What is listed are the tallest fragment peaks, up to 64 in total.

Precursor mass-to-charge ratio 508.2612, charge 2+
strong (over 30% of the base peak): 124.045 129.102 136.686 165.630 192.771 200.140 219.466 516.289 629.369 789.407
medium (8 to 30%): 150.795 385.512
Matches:
* DDGVLINNR - probable, 90%
Modifications: none
Calculated monoisotopic mass: 1014.5094 Da
Precursor mass error: -1.5 ppm
From protein: Diol dehydratase reactivase subunit alpha (CPZ25_010705, A0A4P9CAF4)
Location: 164-172
Taxon: Eubacterium maltosivorans
Observed mass: 1014.508 Da
What each peak is: 629.369: y5; 516.289: y4

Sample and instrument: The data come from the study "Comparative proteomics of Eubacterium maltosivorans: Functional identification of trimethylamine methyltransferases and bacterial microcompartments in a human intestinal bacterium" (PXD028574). The sample was obtained from Eubacterium maltosivorans. Sample details: material: cells; medium: basal medium with 2.5 g/L peptone and 2.5 g/L yeast extract; treatment: carnitine; dose: 20 mM; time: late exponential phase. Digestion of the proteins employed trypsin. Precursors were fragmented using HCD; instrument: Orbitrap Exploris 480.